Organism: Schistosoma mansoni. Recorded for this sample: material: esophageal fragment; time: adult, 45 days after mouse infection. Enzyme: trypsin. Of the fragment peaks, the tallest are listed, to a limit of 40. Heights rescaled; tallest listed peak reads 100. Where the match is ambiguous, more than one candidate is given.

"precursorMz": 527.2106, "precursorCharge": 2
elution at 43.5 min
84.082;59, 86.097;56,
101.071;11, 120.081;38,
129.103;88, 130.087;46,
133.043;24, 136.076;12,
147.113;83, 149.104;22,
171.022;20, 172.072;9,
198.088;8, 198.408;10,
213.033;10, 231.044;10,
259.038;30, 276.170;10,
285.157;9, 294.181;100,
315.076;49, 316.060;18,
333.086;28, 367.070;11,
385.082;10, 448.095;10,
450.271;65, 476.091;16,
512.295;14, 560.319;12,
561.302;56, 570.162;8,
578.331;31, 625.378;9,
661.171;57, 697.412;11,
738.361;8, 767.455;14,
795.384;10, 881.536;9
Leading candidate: C[Pyro-carbamidomethyl]DGC[Carbamidomethyl]QGVFK, more likely than not, 75%; else another sequence or form, less likely, 25%
Neutral mass: 1052.407 Da
Explained peaks: 84.082 Imm-K-NH3, 101.071 Imm-Q, 120.081 Imm-F, 129.103 y1-H2O, 130.087 y1-NH3, 133.043 Imm-C(cam), 147.113 y1, 231.044 a2, 259.038 b2, 276.170 y2-H2O, 285.157 internal QGV, 294.181 y2, 316.060 b3, 333.086 internal DGC[Carbamidomethyl], 448.095 a4, 450.271 y4, 476.091 b4, 561.302 y5-NH3, 578.331 y5, 661.171 b6, 738.361 y6, 795.384 y7